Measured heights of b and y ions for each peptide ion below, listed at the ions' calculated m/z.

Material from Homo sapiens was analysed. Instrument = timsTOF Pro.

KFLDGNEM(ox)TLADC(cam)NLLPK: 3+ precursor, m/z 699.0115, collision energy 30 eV
244.166 : 0.23 y2, 430.221 : 0.46 y7^2, 465.739 : 0.46 y8^2, 476.216 : 0.24 b8^2,
504.282 : 0.57 b4, 522.281 : 0.48 y9^2, 526.740 : 0.36 b9^2, 572.805 : 1.00 y10^2,
583.282 : 0.69 b10^2, 618.800 : 0.42 b11^2, 675.346 : 0.16 b6, 744.407 : 0.46 y6,
767.866 : 0.43 y13^2, 804.389 : 0.32 b7, 859.434 : 0.46 y7, 930.471 : 0.67 y8,
951.424 : 0.18 b8, 974.961 : 0.34 b17^2, 1043.555 : 0.32 y9, 1052.472 : 0.21 b9,
1144.603 : 0.30 y10, 1291.638 : 0.22 y11

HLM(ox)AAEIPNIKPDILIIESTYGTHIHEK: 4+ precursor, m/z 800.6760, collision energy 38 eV
382.706 : 0.47 y6^2, 540.260 : 0.20 b5, 663.357 : 0.40 y5, 669.302 : 1.00 b6,
764.405 : 0.09 y6, 780.416 : 0.28 b14^2, 782.387 : 0.53 b7, 821.426 : 0.39 y7,
836.958 : 0.22 b15^2, 983.518 : 0.38 y17^2, 993.482 : 0.18 b9, 1047.565 : 0.43 y18^2,
1106.566 : 0.45 b10, 1172.569 : 0.29 y10, 1209.655 : 0.44 y21^2, 1218.646 : 0.24 b22^2,
1301.612 : 0.44 y11, 1330.718 : 0.24 y23^2

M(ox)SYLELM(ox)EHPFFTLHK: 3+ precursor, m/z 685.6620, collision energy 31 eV
235.075 : 0.95 b2, 284.172 : 0.47 y2, 397.256 : 0.46 y3, 398.138 : 0.53 b3,
445.250 : 0.67 y7^2, 498.303 : 0.37 y4, 511.222 : 0.58 b4, 640.265 : 0.58 b5,
645.372 : 0.31 y5, 651.819 : 0.65 y10^2, 708.361 : 1.00 y11^2, 772.882 : 0.96 y12^2,
792.440 : 0.26 y6, 829.424 : 0.73 y13^2, 889.493 : 0.65 y7, 910.956 : 0.66 y14^2,
954.472 : 0.60 y15^2